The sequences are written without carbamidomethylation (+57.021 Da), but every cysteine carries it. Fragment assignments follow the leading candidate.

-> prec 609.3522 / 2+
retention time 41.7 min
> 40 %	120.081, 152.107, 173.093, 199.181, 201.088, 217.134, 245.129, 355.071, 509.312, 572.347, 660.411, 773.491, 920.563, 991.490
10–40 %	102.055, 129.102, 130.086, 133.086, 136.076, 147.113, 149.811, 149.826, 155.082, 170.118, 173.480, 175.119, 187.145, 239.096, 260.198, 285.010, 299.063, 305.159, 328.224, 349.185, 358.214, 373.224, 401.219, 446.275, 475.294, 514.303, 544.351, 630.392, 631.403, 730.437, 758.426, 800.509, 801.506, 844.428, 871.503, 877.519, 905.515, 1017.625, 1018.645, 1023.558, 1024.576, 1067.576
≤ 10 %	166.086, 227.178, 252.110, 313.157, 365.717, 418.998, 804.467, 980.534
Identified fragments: 147.113 = y1 +K; 260.198 = y2 +L; 446.275 = y3 +W; 660.411 = y4 +K[hydroxyisobutyryl]; 773.491 = y5 +I; 920.563 = y6 +F; 1017.625 = y7 +P; 509.312 = y7++; 201.088 = b2 +AE; 129.102 = y1-H2O; 130.086 = y1-NH3; 173.093 = a2; 358.214 = int(PFI); 475.294 = int(FIK[hydroxyisobutyryl]); 514.303 = int(IK[hydroxyisobutyryl]W); 572.347 = int(PFIK[hydroxyisobutyryl]); 758.426 = int(PFIK[hydroxyisobutyryl]W); 102.055 = imm E; 120.081 = imm F
Peptide: AEPFIK[hydroxyisobutyryl]WLK (0.90)
Modified residues: hydroxyisobutyrylation on K6 | Formula: C61H92N12O14 | Error: +3.5 ppm | Matched intensity: 43% | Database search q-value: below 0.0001 | Protein match: Eukaryotic translation initiation factor 5 (Eif5, P59325) | Position in protein: 373-381 | Order taken from the database: A1-E2

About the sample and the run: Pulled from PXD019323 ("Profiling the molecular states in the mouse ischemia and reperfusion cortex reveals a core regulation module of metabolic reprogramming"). Origin (species): Mus musculus. Digestion: trypsin. Instrument: Q Exactive Plus (fragmentation by HCD).